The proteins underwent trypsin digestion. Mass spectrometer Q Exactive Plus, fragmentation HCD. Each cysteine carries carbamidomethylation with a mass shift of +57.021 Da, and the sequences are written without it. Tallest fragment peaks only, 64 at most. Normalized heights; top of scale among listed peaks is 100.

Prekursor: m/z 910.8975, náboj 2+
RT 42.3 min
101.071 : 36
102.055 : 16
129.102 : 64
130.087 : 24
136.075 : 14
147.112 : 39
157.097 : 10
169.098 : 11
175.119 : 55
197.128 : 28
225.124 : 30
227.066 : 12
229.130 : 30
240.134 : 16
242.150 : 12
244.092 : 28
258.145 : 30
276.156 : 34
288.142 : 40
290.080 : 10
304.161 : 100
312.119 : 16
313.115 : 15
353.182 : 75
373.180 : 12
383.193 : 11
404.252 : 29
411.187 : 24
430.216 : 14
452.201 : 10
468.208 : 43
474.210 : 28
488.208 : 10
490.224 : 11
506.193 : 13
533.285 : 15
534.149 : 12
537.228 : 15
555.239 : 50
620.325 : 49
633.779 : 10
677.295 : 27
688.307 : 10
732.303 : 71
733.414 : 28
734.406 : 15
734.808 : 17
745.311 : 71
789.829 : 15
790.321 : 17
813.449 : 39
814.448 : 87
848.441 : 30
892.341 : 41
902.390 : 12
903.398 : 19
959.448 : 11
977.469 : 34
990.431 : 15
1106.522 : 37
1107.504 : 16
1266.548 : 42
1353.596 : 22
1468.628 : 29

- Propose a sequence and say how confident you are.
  {"(-17.03)-QLQDSCEEDLSEKEK": 0.99}

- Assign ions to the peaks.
  imm(Q) at 101.071 | imm(E) at 102.055 | y1-H2O+ at 129.102 | y1-NH3+ at 130.087 | y1+ at 147.112 | a2+ at 197.128 | b2+ at 225.124 | internal LQ at 242.150 | internal QD at 244.092 | y2-H2O+ at 258.145 | y2+ at 276.156 | internal CE at 290.080 | b3+ at 353.182 | y3+ at 404.252 | b4+ at 468.208 | internal CEED at 534.149 | b5-H2O+ at 537.228 | b5+ at 555.239 | y5+ at 620.325 | y10++ at 633.779 | y11++ at 677.295 | y6+ at 733.414 | y12++ at 734.808 | y13-H2O++ at 789.829 | y13-NH3++ at 790.321 | y7+ at 848.441 | precursor-NH3++ at 902.390 | y8+ at 977.469 | y9+ at 1106.522 | y10+ at 1266.548 | y11+ at 1353.596 | y12+ at 1468.628

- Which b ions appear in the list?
  b2, b3, b4 and b5.

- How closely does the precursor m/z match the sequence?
  Error +1.2 ppm vs. calculated m/z 910.8964.

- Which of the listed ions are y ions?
  y1, y2, y3, y5, y6, y7, y8, y9, y10, y11 and y12.